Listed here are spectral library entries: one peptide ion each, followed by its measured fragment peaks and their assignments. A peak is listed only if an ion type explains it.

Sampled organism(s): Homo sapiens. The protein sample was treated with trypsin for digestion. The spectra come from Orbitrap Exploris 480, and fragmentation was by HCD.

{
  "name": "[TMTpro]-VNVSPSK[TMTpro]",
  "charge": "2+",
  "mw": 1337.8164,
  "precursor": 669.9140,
  "peaks": [[635.40,100,"y3"],[722.43,67,"y4"],[704.42,66,"b4"],[404.28,52,"b1"],[518.32,46,"b2"],[617.39,44,"b3"],[935.55,36,"y6"],[305.21,31,"cleaved tag"],[376.29,27,"a1"],[451.32,22,"y1"],[589.40,22,"a3"],[821.50,15,"y5"],[538.35,8,"y2"],[676.43,8,"a4"],[661.40,7,"precursor-NH3^2+"],[888.51,6,"b6"],[686.41,6,"b4-H2O"],[490.33,4,"a2"]]
}
Probability: 0.99

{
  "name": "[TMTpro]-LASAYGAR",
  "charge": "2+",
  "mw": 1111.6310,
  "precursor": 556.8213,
  "peaks": [[175.12,100,"y1"],[136.08,73,"Imm-Y"],[647.40,55,"b4"],[305.21,36,"cleaved tag"],[158.09,35,"y1-NH3"],[695.35,34,"y7"],[867.49,32,"b6"],[418.30,31,"b1"],[576.37,26,"b3"],[286.15,21,"y3-NH3"],[489.34,18,"b2"],[810.46,18,"b5"],[390.30,16,"a1"],[624.31,16,"y6"],[449.21,16,"y4-NH3"],[629.39,14,"b4-H2O"],[229.13,13,"y2-NH3"],[537.28,10,"y5"],[112.09,10,"Imm-R-NH3"]]
}
Probability: 0.99

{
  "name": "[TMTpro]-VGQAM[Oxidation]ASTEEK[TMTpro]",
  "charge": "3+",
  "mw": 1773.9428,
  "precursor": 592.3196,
  "peaks": [[660.40,100,"b4"],[589.36,66,"b3"],[580.36,49,"y2"],[451.32,49,"y1"],[404.28,26,"b1"],[810.45,26,"y4"],[709.40,22,"y3"],[461.30,18,"b2"],[305.21,18,"cleaved tag"],[807.43,16,"b5"],[219.08,14,"int. AM[Oxidation]"],[897.48,13,"y5"],[561.37,11,"a3"],[691.39,9,"y3-H2O"],[743.44,8,"b5-CH4SO"],[562.35,8,"y2-H2O"],[632.41,8,"a4"],[878.47,8,"b6"],[203.10,8,"int. TE-CO"],[231.10,6,"int. TE"],[643.37,6,"b4-NH3"],[376.29,6,"a1"],[186.09,5,"int. GQ"]]
}
Probability: 0.99

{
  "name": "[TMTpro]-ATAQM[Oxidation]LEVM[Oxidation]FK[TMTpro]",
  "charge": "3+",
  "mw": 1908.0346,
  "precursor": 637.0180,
  "peaks": [[676.39,100,"b4"],[451.32,85,"y1"],[598.39,64,"y2"],[548.34,42,"b3"],[823.43,41,"b5"],[681.42,34,"y3-CH4SO"],[745.42,24,"y3"],[780.49,23,"y4-CH4SO"],[305.21,22,"cleaved tag"],[477.30,22,"b2"],[376.25,19,"b1"],[759.43,15,"b5-CH4SO"],[120.08,14,"Imm-F"],[844.49,12,"y4"],[243.13,10,"int. LE"],[1065.56,9,"b7"],[459.29,8,"b2-H2O"],[261.13,8,"int. M[Oxidation]L"],[648.40,7,"a4"],[909.53,7,"y5-CH4SO"]]
}
Probability: 0.99

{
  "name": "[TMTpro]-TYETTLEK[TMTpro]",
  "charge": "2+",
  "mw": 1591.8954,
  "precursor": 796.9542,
  "peaks": [[451.32,100,"y1"],[406.26,94,"b1"],[698.37,79,"b3"],[1142.59,74,"b7"],[580.36,69,"y2"],[900.46,68,"b5"],[799.41,62,"b4"],[895.54,59,"y5"],[693.44,55,"y3"],[305.21,55,"cleaved tag"],[1013.55,52,"b6"],[794.49,47,"y4"],[1187.65,39,"y7"],[1024.58,34,"y6"],[569.32,31,"b2"],[882.45,30,"b5-H2O"],[995.54,25,"b6-H2O"],[670.37,23,"a3"],[787.95,23,"precursor-H2O^2+"],[378.27,15,"a1"],[541.33,14,"a2"],[136.08,14,"Imm-Y"]]
}
Probability: 0.99

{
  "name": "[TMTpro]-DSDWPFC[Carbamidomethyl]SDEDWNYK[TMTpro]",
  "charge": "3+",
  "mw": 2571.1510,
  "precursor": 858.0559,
  "peaks": [[808.38,100,"b4"],[622.30,98,"b3"],[451.32,84,"y1"],[120.08,53,"Imm-F"],[159.09,50,"Imm-W"],[614.38,47,"y2"],[728.43,37,"y3"],[305.21,29,"cleaved tag"],[780.38,27,"a4"],[136.08,26,"Imm-Y"],[1052.50,20,"b6"],[217.13,17,"int. PF-CO"],[1029.53,15,"y5"],[420.24,15,"b1"],[245.13,12,"int. PF"],[914.50,11,"y4"],[1024.50,8,"a6"],[405.16,8,"int. PFC[Carbamidomethyl]"],[711.40,8,"y3-NH3"],[360.10,7,"int. DED"]]
}
Probability: 0.99